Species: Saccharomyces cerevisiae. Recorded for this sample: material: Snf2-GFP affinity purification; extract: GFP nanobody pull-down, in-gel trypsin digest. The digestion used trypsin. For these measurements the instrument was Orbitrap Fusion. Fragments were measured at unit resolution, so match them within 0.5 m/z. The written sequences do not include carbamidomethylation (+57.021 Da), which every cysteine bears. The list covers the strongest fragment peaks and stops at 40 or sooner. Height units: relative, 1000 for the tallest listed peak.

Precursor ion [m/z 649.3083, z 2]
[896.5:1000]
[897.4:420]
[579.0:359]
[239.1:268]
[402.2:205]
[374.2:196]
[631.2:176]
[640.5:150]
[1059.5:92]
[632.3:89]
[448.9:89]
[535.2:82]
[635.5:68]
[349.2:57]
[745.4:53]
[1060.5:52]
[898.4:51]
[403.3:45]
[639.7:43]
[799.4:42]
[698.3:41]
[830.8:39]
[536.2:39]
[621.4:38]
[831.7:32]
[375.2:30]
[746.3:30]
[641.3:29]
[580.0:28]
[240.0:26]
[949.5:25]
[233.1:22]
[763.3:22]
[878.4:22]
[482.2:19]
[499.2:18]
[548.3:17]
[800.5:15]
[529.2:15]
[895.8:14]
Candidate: [+27.9949]-LPYPTYWSDK (confidence 0.85)
PTMs: formylation on the N-terminus
Monoisotopic mass: 1296.6027 Da
Precursor error: -0.5 ppm
Explained intensity: 82%
Cleavages seen: 7 of 9
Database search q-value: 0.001
Protein's organism: Saccharomyces cerevisiae
Neutral mass: 1296.602 Da
Assigned peaks: y(7)+ 896.5 | y(7)+ isotope 897.4 | y(9)++ 579.0 | b(2)+ 239.1 | b(3)+ 402.2 | a(3)+ 374.2 | prec-H2O++ 640.5 | y(8)+ 1059.5 | y(7)++ 448.9 | y(4)+ 535.2 | y(3)+ 349.2 | b(6)-H2O+ 745.4 | y(8)+ isotope 1060.5 | b(3)+ isotope 403.3 | y(6)+ 799.4 | y(5)+ 698.3 | y(4)+ isotope 536.2 | b(6)-H2O+ isotope 746.3 | b(7)+ 949.5 | b(6)+ 763.3 | y(7)-H2O+ 878.4 | b(4)+ 499.2 | y(6)+ isotope 800.5